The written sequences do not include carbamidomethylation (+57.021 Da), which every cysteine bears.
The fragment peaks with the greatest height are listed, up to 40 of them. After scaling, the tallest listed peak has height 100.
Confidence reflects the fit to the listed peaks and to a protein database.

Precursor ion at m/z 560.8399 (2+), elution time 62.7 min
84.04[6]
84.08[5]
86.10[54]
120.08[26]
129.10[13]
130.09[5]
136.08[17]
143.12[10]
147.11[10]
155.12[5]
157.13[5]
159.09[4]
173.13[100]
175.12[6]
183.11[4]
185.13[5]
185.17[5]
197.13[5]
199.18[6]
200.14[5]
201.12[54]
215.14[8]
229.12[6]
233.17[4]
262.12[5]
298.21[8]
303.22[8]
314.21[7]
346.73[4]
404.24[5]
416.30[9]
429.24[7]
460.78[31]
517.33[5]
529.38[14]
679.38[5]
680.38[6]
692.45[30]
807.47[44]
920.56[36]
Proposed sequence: SLLDYLIRK
Est. probability: 99%
Other contenders: none
PTMs: none
Formula: C52H89N13O14
Calculated monoisotopic mass: 1119.6652 Da
Matched intensity: 79%
Cleavages seen: 8 of 8
Residues the ladder does not order: none
Fragment assignments:
ion	m/z
K-NH3 immonium	84.08
L/I immonium	86.10
y1-H2O	129.10
y1-NH3	130.09
Y immonium	136.08
y1	147.11
a2	173.13
b2-H2O	183.11
b2	201.12
LD internal	229.12
y2	303.22
b3	314.21
y5^2+	346.73
y6^2+	404.24
y3	416.30
b4	429.24
y7^2+	460.78
y8^2+	517.33
y4	529.38
y5	692.45
y6	807.47
y7	920.56

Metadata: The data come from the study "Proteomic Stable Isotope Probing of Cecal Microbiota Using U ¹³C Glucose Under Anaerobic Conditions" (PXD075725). Sample details: organism: mouse cecal microbiota; treatment: 100% U-13C glucose labelling; medium: deoxygenated M9 medium with 0.3 g/L sodium thioglycolate; setting: anaerobic incubation. Cleaved with trypsin. Which instrument and fragmentation? Orbitrap Fusion Lumos and HCD.